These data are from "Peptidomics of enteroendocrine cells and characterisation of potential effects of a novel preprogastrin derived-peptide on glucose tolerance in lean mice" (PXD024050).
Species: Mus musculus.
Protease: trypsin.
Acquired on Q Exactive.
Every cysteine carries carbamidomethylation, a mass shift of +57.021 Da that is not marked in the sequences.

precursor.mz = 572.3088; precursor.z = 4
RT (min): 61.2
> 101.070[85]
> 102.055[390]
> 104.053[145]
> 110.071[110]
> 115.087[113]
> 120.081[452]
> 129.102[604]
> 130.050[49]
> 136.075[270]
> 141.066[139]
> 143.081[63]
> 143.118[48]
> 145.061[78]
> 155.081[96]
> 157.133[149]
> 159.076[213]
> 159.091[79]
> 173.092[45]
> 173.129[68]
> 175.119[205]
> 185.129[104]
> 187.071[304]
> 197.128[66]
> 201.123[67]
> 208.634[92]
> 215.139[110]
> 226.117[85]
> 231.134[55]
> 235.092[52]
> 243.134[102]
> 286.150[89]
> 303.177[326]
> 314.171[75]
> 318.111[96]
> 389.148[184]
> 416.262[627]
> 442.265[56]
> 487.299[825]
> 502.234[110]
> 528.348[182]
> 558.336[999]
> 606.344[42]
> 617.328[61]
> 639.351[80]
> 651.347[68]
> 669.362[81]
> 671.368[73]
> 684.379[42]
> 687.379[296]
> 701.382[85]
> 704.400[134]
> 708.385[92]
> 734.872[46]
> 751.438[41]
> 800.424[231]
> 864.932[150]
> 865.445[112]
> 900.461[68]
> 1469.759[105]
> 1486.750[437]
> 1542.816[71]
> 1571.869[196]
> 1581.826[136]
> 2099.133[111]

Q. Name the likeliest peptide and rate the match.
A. GEMAIKDAQTKLAELEAALQR (99%)

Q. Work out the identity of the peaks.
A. y1 (175.119); y2 (303.177); y3 (416.262); y3 2+ (208.634); y4 (487.299); y5 (558.336); y6 (687.379); b2 (187.071); b3 (318.111); b4 (389.148); b5 (502.234); b14 (1486.750); b15 2+ (800.424); b17 2+ (900.461); y2-NH3 (286.150); y6-H2O (669.362); b14-H2O 2+ (734.872); b15-H2O (1581.826); a2 (159.076); AA-CO internal (115.087); AA internal (143.081); AI-CO internal (157.133); AI internal (185.129); EL-CO internal (215.139); EL internal (243.134); LAE internal (314.171); KLAE internal (442.265); immonium Q (101.070); immonium E (102.055); immonium M (104.053)

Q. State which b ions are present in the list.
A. b2, b3, b4, b5, b14, b15 and b17.

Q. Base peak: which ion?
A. The m/z 558.336 peak is y5, meaning the last 5 residues (AALQR), charge 1+.